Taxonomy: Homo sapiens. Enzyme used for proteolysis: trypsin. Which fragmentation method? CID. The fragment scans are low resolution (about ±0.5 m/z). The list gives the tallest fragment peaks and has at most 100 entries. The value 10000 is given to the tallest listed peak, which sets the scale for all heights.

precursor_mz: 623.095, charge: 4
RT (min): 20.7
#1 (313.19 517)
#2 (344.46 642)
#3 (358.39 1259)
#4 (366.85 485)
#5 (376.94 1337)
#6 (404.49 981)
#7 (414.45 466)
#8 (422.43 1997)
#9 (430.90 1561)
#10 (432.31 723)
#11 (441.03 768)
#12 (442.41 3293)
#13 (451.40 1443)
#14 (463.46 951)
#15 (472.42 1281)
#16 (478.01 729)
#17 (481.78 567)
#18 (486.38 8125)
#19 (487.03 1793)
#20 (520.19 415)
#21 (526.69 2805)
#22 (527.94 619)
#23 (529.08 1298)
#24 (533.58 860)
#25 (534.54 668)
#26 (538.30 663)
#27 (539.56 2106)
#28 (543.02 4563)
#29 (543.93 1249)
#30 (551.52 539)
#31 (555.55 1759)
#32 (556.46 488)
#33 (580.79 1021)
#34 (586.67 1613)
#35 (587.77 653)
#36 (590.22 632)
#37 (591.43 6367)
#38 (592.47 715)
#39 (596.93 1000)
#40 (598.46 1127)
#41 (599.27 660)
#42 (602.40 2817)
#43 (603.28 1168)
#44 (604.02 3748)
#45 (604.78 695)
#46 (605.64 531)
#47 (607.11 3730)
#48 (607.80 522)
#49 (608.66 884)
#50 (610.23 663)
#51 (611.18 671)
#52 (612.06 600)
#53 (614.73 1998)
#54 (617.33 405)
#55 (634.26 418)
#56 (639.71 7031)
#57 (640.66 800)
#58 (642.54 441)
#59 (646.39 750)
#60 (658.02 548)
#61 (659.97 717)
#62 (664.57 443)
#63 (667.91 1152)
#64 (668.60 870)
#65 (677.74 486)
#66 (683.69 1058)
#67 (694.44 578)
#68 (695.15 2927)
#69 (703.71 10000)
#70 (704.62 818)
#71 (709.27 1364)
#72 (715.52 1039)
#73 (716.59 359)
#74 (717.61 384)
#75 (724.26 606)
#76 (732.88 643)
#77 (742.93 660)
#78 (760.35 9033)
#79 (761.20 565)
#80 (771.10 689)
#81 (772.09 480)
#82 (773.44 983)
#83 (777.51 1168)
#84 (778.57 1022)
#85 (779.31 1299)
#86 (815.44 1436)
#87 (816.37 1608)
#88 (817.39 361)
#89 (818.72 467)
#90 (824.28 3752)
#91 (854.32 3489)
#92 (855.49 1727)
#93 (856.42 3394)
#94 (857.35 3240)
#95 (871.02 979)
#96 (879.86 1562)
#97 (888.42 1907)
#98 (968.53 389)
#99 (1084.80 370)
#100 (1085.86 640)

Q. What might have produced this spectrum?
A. [TMTpro]-HLC[Carbamidomethyl]QQLQAEQAAAEK[TMTpro]R, 0.99

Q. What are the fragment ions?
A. 404.49 [y4++] | 539.56 [y7++] | 604.02 [y8++] | 639.71 [y9++] | 703.71 [y10++] | 760.35 [y11++] | 824.28 [y12++] | 888.42 [y13++] | 683.69 [y15+++] | 442.41 [b1] | 555.55 [b2] | 715.52 [b3] | 358.39 [b3++] | 422.43 [b4++] | 486.38 [b5++] | 1084.80 [b6] | 543.02 [b6++] | 607.11 [b7++] | 642.54 [b8++] | 771.10 [b10++] | 414.45 [a1] | 556.46 [b2 iso1] | 716.59 [b3 iso1]